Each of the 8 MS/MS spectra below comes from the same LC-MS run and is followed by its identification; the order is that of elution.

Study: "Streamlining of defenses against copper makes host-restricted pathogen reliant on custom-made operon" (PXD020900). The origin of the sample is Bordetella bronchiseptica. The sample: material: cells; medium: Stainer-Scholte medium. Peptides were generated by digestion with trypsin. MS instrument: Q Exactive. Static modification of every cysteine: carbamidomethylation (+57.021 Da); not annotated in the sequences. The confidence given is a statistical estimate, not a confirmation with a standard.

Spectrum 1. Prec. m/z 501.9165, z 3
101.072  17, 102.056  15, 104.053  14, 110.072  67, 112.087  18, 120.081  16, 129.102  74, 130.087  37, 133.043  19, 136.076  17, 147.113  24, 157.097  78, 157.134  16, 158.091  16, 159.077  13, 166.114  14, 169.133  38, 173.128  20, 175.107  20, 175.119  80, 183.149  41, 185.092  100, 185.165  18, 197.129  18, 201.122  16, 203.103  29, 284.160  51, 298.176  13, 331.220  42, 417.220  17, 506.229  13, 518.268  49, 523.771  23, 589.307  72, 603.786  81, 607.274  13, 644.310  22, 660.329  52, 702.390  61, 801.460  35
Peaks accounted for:
m/z 175.119: y1
m/z 331.220: y2
m/z 166.114: y2²⁺
m/z 523.771: y9²⁺
m/z 603.786: y10²⁺
m/z 660.329: y11²⁺
m/z 185.092: b2
m/z 298.176: b3
m/z 158.091: y1-NH3
m/z 644.310: y5-NH3
m/z 157.097: a2
m/z 101.072: imm(Q)
m/z 112.087: imm(R-NH3)
m/z 133.043: imm(C(cam))
Match: SPLCGNTISQDRR (strong, 90%)

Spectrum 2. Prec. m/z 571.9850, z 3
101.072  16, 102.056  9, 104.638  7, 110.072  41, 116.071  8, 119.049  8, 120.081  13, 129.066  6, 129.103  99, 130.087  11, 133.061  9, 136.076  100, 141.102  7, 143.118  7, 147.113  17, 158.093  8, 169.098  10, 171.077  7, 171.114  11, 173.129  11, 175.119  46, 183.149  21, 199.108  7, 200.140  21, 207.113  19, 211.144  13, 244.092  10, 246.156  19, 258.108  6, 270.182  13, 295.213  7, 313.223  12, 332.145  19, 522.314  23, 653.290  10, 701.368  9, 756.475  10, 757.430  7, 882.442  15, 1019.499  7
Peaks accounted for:
m/z 175.119: y1
m/z 522.314: y4
m/z 882.442: y8
m/z 1019.499: y9
m/z 701.368: y13²⁺
m/z 200.140: b2
m/z 313.223: b3
m/z 158.093: y1-NH3
m/z 295.213: b3-H2O
m/z 110.072: imm(H)
Match: AKLPIATHGSTDHPLR (strong, 90%)

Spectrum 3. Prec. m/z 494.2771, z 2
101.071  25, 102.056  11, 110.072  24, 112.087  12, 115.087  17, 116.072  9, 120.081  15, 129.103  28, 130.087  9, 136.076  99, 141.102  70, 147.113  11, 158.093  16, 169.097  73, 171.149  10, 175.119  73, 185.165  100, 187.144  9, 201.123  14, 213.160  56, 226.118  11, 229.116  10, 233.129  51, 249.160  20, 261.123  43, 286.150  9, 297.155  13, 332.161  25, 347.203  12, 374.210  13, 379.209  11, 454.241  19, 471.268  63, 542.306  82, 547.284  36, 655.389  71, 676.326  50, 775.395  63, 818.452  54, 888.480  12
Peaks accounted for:
m/z 175.119: y1
m/z 347.203: y3
m/z 547.284: y5
m/z 676.326: y6
m/z 775.395: y7
m/z 888.480: y8
m/z 213.160: b2
m/z 158.093: y1-NH3
m/z 185.165: a2
m/z 102.056: imm(E)
m/z 112.087: imm(R-NH3)
Match: VLVEAETAR (very strong, 98%)
Probably co-isolated: APYIAPAQR, 2+, precursor 493.78. Ions: b2 169.097, b3 332.161, y4 471.268, y5 542.306, y6 655.389, y7 818.452

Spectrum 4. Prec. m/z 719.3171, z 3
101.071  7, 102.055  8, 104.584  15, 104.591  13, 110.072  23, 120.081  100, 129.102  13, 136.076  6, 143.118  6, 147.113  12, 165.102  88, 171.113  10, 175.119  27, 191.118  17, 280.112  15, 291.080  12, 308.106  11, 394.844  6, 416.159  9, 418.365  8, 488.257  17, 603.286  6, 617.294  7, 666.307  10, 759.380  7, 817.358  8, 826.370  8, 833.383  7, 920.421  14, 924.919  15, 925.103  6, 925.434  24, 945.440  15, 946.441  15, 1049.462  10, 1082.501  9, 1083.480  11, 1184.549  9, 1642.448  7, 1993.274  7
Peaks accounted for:
m/z 175.119: y1
m/z 488.257: y4
m/z 603.286: y5
m/z 759.380: y7
m/z 945.440: y9
m/z 1082.501: y10
m/z 924.919: y17²⁺
m/z 308.106: b2
m/z 817.358: y15-NH3²⁺
m/z 280.112: a2
m/z 143.118: GI-CO internal
m/z 171.113: GI internal
m/z 416.159: PTCG internal
m/z 666.307: PTCGIH internal
m/z 101.071: imm(Q)
m/z 102.055: imm(E)
m/z 110.072: imm(H)
m/z 120.081: imm(F)
m/z 946.441: y9 isotope
Match: FCPTCGIHTHGEGVDQQGR (strong, 90%)

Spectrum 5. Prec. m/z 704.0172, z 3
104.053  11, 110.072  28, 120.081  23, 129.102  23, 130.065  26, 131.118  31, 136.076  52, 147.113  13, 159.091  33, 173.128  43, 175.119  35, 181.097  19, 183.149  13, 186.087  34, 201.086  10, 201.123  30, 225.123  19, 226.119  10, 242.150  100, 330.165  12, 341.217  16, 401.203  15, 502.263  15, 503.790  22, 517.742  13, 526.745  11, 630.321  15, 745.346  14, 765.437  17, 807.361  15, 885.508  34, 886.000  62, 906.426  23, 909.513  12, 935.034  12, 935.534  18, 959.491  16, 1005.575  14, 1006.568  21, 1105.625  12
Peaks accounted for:
m/z 175.119: y1
m/z 502.263: y4
m/z 630.321: y5
m/z 745.346: y6
m/z 959.491: y8
m/z 526.745: b9²⁺
m/z 517.742: b9-H2O²⁺
m/z 110.072: imm(H)
m/z 159.091: imm(W)
Match: HDRDGAIWTVTLDQPETR (strong, 90%)

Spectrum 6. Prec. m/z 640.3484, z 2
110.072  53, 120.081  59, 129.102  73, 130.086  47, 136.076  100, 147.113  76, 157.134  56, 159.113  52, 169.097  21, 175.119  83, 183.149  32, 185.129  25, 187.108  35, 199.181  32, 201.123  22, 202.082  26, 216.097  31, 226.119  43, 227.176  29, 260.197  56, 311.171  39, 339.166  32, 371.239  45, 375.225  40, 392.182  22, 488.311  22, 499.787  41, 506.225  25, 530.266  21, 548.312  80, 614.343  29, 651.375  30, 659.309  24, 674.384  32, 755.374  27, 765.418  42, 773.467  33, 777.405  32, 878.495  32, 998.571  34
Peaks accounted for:
m/z 147.113: y1
m/z 260.197: y2
m/z 375.225: y3
m/z 488.311: y4
m/z 651.375: y5
m/z 765.418: y6
m/z 878.495: y7
m/z 187.108: b2
m/z 129.102: y1-H2O
m/z 130.086: y1-NH3
m/z 169.097: b2-H2O
m/z 159.113: a2
m/z 392.182: YLD internal
m/z 506.225: NYLD internal
m/z 136.076: imm(Y)
Match: VSNTLNYLDIK (very strong, 99%)

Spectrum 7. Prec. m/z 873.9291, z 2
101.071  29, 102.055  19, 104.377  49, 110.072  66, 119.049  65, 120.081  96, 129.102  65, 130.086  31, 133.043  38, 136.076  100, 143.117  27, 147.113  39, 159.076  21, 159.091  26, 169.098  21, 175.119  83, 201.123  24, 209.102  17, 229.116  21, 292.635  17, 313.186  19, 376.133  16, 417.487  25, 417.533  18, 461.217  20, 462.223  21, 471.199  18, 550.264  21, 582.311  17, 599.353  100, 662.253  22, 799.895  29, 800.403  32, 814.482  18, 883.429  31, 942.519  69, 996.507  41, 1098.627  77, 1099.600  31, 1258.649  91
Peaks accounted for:
m/z 175.119: y1
m/z 599.353: y5
m/z 942.519: y8
m/z 1098.627: y10
m/z 1258.649: y11
m/z 159.076: b2
m/z 376.133: b4
m/z 471.199: b5-H2O
m/z 102.055: imm(E)
m/z 133.043: imm(C(cam))
Match: TGCGLCGVETLPEVVR (strong, 90%)

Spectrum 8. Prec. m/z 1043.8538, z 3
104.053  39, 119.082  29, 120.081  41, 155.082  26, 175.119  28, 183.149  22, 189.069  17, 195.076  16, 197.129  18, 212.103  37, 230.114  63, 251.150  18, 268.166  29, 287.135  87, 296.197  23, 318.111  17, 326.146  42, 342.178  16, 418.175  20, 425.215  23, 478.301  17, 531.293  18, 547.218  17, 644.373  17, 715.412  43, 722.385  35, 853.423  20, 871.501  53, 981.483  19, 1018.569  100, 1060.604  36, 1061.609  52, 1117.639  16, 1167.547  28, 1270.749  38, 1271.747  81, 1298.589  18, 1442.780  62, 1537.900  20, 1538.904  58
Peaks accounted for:
m/z 175.119: y1
m/z 531.293: y4
m/z 644.373: y5
m/z 715.412: y6
m/z 871.501: y8
m/z 1018.569: y9
m/z 1117.639: y10
m/z 1442.780: y13
m/z 251.150: b2
m/z 722.385: b7
m/z 853.423: b8
m/z 981.483: b9
m/z 1167.547: b11
m/z 1298.589: b12
m/z 287.135: y2-NH3
m/z 212.103: PN internal
m/z 318.111: GEM internal
m/z 326.146: PNN internal
m/z 425.215: PNNV internal
m/z 104.053: imm(M)
m/z 120.081: imm(F)
Match: IHGLSDVMQGEMLEFPNNVFGVALNLER (very strong, 99%)